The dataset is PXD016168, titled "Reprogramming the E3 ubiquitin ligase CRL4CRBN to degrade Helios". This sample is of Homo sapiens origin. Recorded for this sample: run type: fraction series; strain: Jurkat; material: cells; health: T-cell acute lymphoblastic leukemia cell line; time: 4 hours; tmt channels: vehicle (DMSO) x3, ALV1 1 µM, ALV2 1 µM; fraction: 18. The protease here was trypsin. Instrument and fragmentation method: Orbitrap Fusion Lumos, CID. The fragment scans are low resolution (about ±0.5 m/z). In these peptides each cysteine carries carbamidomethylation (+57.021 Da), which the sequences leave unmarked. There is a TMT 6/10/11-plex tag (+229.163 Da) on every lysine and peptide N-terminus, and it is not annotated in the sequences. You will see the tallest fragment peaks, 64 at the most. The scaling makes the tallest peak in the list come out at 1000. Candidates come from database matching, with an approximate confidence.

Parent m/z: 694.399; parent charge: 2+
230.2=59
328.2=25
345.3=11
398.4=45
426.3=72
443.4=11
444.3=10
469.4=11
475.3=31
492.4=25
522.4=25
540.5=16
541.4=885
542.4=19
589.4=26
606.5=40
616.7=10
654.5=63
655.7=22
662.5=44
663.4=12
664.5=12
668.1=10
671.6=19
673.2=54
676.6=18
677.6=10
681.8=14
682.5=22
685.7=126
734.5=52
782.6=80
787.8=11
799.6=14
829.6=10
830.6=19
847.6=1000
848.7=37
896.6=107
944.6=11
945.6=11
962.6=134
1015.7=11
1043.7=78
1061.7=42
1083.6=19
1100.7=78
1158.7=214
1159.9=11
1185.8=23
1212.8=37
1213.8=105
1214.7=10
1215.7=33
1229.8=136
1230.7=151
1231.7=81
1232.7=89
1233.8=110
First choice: PVDLQNFGLR
P(correct): 99%
PTMs: only the fixed ones
Chemical formula: C60[13C]4H103N16[15N]O17
Theoretical neutral mass: 1386.7822 Da
Intensity explained: 68%
Protein's organism: Homo sapiens
Precursor neutral mass: 1386.783 Da
Peaks accounted for:
| m/z | ion |
|---|---|
| 345.3 | y(3) |
| 398.4 | a(2) |
| 426.3 | b(2) |
| 475.3 | y(4)-NH3 |
| 492.4 | y(4) |
| 541.4 | b(3) |
| 542.4 | b(3) isotope |
| 589.4 | y(5)-NH3 |
| 606.5 | y(5) |
| 654.5 | b(4) |
| 655.7 | b(4) isotope |
| 685.7 | precursor-H2O++ |
| 734.5 | y(6) |
| 782.6 | b(5) |
| 847.6 | y(7) |
| 848.7 | y(7) isotope |
| 896.6 | b(6) |
| 962.6 | y(8) |
| 1061.7 | y(9) |
| 1100.7 | b(8) |
| 1185.8 | a(9) |
| 1213.8 | b(9) |
| 1214.7 | b(9) isotope |